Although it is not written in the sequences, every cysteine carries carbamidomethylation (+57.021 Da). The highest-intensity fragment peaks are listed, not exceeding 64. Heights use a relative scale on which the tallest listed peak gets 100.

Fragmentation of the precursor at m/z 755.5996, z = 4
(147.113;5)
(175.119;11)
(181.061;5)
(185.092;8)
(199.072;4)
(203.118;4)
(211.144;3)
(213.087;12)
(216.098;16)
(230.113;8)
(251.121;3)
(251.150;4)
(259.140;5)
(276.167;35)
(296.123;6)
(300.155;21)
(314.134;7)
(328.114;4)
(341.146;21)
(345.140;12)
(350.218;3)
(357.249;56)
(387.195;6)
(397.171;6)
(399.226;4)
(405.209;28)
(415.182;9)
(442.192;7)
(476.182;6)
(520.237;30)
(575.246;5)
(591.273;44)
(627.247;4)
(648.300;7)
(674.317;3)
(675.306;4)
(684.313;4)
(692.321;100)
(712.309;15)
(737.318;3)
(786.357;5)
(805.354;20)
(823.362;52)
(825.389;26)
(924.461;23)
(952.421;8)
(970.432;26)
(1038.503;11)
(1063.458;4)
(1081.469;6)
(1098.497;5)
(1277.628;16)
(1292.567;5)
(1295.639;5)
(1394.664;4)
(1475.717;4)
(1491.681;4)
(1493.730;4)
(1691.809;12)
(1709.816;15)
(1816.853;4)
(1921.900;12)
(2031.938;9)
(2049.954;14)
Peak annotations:
- 175.119: y1 +R
- 276.167: y2 +T
- 405.209: y3 +E
- 520.237: y4 +D
- 591.273: y5 +A
- 692.321: y6 +T
- 823.362: y7 +M
- 970.432: y8 +F
- 1098.497: y9 +Q
- 216.098: b2 +SQ
- 345.140: b3 +E
- 476.182: b4 +M
- 575.246: b5 +V
- 712.309: b6 +H
- 825.389: b7 +L
- 924.461: b8 +V
- 1038.503: b9 +N
- 1295.639: b11 +KE
- 1709.816: b15
- 1921.900: b17 +PD
- 2049.954: b18 +Q
- 259.140: y2-NH3
- 387.195: y3-H2O
- 674.317: y6-H2O
- 805.354: y7-H2O
- 952.421: y8-H2O
- 1081.469: y9-NH3
- 1292.567: y11-H2O
- 199.072: b2-NH3
- 328.114: b3-NH3
- 1277.628: b11-H2O
- 1691.809: b15-H2O
- 2031.938: b18-H2O
- 684.313: a6
- 185.092: int. PS
- 213.087: int. PD
- 251.150: int. HL
- 296.123: int. EPS-H2O
- 314.134: int. EPS
- 341.146: int. PDQ
- 350.218: int. VHL
- 415.182: int. PSET
- 442.192: int. TPDQ
Peptide candidates:
* SQEMVHLVNKEPSETPDQFMTADETR | confident, 99%
Chemical formula: C126H199N35O47S2 | Monoisotopic mass: 3018.3699 Da | Precursor mass error: -0.2 ppm | Share of listed intensity explained: 80% | Backbone bonds with an ion: 19 of 25 | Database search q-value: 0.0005 | Precursor neutral mass: 3018.369 Da | Order taken from the database: S1-Q2, K10-E11, P12-T15, P16-D17

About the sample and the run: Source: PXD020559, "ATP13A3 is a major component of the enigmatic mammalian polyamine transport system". Sample: Cricetulus griseus. Recorded for this sample: strain: CHO cells; material: cells; extract: membrane fraction. The digesting enzyme was trypsin. Note that the instrument was Q Exactive HF. The peak lists were processed by MaxQuant, which moves fragments of known charge to their 1+ m/z.